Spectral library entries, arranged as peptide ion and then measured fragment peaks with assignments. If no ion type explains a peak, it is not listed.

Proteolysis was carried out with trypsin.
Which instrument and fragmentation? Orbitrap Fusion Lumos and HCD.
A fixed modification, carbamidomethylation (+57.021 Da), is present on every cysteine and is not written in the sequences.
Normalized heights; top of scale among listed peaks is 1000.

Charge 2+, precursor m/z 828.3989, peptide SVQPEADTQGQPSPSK
[
129.102 (501) "y1-H2O+"
130.086 (181) "y1-NH3+"
147.113 (236) "y1+"
159.113 (892) "a2+"
187.108 (432) "b2+"
234.145 (427) "y2+"
313.187 (146) "y3-H2O+"
315.166 (159) "b3+"
331.197 (685) "y3+"
355.161 (120) "internal-QPE"
413.164 (206) "internal-PEAD"
497.272 (166) "y5-H2O+"
515.282 (798) "y5+"
700.364 (311) "y7+"
726.343 (208) "y14-H2O++"
929.471 (380) "y9+"
1044.492 (292) "y10+"
1115.529 (283) "y11+"
1244.583 (168) "y12+"
1341.627 (1000) "y13+"
]
How sure: 99%